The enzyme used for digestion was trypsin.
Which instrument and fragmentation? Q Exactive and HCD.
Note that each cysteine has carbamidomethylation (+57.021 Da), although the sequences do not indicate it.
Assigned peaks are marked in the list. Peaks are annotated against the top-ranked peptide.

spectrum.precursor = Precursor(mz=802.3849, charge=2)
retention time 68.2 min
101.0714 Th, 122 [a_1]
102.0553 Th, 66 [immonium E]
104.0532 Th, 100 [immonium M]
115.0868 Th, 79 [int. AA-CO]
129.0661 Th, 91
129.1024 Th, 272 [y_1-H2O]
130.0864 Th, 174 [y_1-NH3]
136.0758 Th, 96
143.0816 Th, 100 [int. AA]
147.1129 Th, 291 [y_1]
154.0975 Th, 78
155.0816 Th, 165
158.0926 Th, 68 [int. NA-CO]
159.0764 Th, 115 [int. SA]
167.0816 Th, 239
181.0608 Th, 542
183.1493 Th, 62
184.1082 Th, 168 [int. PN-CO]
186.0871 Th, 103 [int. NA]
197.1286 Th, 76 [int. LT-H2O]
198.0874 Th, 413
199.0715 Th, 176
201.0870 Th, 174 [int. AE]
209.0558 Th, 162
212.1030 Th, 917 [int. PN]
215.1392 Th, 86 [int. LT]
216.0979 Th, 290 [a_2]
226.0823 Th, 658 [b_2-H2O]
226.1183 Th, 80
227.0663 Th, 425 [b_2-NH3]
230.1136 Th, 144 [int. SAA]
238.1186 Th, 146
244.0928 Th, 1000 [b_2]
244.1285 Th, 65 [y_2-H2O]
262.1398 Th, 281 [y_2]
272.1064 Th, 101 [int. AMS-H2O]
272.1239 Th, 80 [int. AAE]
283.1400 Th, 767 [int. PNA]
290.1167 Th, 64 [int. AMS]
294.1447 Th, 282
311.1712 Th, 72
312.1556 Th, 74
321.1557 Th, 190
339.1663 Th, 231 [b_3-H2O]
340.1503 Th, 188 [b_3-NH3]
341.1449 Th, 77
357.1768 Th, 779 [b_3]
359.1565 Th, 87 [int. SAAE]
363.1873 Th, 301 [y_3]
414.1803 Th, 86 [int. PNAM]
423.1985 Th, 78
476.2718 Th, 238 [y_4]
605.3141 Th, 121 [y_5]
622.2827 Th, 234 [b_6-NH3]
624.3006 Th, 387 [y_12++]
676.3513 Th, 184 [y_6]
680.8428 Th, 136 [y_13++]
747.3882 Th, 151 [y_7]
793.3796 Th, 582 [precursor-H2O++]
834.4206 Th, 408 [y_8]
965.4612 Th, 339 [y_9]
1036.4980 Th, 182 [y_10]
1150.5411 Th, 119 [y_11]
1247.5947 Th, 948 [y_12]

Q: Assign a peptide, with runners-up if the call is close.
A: {"QDLPNAMSAAELTDK": "99%"}

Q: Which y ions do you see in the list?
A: y1, y2, y3, y4, y5, y6, y7, y8, y9, y10, y11, y12 and y13.

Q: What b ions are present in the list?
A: b2 and b3.